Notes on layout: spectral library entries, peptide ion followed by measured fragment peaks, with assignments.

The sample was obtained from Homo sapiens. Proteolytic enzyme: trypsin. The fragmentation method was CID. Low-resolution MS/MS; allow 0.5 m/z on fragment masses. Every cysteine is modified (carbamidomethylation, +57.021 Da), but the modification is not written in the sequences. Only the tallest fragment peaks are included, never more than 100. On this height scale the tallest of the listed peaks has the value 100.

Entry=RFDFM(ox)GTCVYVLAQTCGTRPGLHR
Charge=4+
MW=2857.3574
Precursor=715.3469
#Ion m/z	rel. int.	assignment
288.19	9.5
357.41	4.3
371.17	3.9
419.06	3.9	b3
436.32	6.4
447.46	6.1
462.15	11.2
470.23	7.7
472.35	3.6
507.38	7.9
511.33	4.4
520.21	5.9
527.38	19.8
556.70	8.2
565.99	19.0	b4
572.22	4.4
577.05	4.2
577.95	31.1	y10++
579.28	22.4	y5
580.32	5.4	y5 13C
615.51	3.7
624.37	5.3
633.14	17.3
633.96	6.3
638.46	11.7
639.41	5.5
642.00	52.9	y11++
642.95	9.3
647.41	30.5	b10++
648.26	7.4
649.20	4.3
660.22	12.6
663.55	8.4
668.52	6.5
669.32	3.7
675.25	6.4
677.55	100.0	y12++
678.52	17.8
679.43	3.9
681.11	4.1
681.93	5.3
683.06	4.0
687.99	26.1
688.77	6.8
696.98	60.2	y18+++ or b11++
697.94	14.1
699.28	3.8
703.40	6.3
704.44	19.3
706.80	30.2
725.06	11.0
726.14	4.6
734.07	78.0	y13++
734.99	18.8
744.58	15.7
745.34	5.3
753.60	27.1	b12++
754.71	14.0
755.49	6.7
771.42	18.8
774.49	4.2
775.32	4.0
780.06	14.1
783.63	57.9	y14++
784.52	13.0
789.02	21.0	b13++
789.90	8.1
825.94	5.9
836.78	6.6
847.26	3.6
852.77	4.7
853.62	7.0
856.45	6.1
858.09	3.8
859.20	7.0
865.13	76.8	y15++
866.07	21.6
871.35	7.0
875.26	6.9	y8-H2O
876.11	8.0
886.49	8.4
890.58	4.7
894.38	3.8
895.25	3.5
903.67	9.1	b15++
908.75	3.5
914.65	23.4	y16++
915.55	10.8
943.49	25.6
969.49	4.1
994.77	12.9	y17++
995.60	3.8
1016.50	3.7
1031.39	6.3
1032.48	3.5
1042.53	11.0
1053.96	3.7
1130.47	14.1	b9
1131.45	6.2	b9 13C
1143.62	19.5
Certainty: 0.99